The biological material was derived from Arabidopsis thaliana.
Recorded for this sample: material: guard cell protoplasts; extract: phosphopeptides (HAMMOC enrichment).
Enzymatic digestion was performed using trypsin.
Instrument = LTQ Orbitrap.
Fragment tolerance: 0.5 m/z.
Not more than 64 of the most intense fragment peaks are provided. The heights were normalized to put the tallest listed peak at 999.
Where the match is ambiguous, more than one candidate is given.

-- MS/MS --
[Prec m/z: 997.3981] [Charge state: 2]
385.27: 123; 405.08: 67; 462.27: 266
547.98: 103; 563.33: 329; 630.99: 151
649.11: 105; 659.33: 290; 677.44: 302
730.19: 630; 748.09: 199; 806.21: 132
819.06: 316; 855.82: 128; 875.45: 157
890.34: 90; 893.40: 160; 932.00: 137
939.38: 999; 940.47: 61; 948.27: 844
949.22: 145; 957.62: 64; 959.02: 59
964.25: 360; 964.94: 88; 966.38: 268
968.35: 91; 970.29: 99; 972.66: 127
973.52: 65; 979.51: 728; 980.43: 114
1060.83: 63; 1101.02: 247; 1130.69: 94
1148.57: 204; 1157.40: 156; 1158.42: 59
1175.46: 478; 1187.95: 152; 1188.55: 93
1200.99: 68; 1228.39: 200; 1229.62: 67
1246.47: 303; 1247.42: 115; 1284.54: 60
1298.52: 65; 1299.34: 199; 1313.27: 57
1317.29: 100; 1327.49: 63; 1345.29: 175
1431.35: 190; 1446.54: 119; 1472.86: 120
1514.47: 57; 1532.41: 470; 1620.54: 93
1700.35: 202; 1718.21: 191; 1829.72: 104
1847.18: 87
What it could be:
  (ac)-AEAAYTVAS(ph)DSENTGEEK	95%
  (ac)-AEAAYTVASDS(ph)ENTGEEK	5%
Mods: acetylation on the N-terminus and phosphorylation on S9
Formula: C78H121N20O39P
Theoretical neutral mass: 1992.7837 Da
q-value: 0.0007
Order taken from the database: A1-Y5, S9-D10, E16-K18
Peak labels for the first candidate:
mz,ion
948.27,p-H3PO4(2+)
730.19,b7-H2O
1175.46,y10
1532.41,b14
563.33,y5
819.06,b8
1246.47,y11
677.44,y6
462.27,y4
1101.02,b10
1700.35,b16-H2O
748.09,b7
1299.34,b12-H2O
1431.35,b13
1345.29,y12
893.40,y8
630.99,b6-H2O
806.21,y7
1446.54,y13
649.11,b6
547.98,b5
1317.29,b12
1620.54,b16-H3PO4
968.35,b9-H2O
405.08,y3
1327.49,y12-H2O
1514.47,b14-H2O